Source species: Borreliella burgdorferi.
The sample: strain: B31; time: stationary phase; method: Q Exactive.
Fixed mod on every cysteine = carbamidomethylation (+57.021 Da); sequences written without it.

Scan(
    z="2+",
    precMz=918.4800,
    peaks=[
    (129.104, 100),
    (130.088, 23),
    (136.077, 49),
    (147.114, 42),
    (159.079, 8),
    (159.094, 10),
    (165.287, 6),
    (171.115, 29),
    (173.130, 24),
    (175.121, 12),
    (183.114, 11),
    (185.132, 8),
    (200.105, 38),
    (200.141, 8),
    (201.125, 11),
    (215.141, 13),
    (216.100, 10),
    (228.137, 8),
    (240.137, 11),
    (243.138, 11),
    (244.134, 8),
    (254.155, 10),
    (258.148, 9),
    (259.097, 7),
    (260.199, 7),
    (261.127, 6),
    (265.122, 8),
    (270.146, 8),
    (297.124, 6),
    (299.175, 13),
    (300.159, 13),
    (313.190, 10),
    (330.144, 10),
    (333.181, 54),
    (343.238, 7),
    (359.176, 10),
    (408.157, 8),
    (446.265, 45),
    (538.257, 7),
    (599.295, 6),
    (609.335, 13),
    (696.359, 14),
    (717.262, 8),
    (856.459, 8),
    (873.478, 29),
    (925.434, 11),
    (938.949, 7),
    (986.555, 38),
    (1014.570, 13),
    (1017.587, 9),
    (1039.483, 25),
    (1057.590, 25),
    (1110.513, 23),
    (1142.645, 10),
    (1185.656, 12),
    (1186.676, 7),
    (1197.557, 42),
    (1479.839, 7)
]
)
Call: none found
Observed mass: 1834.945 Da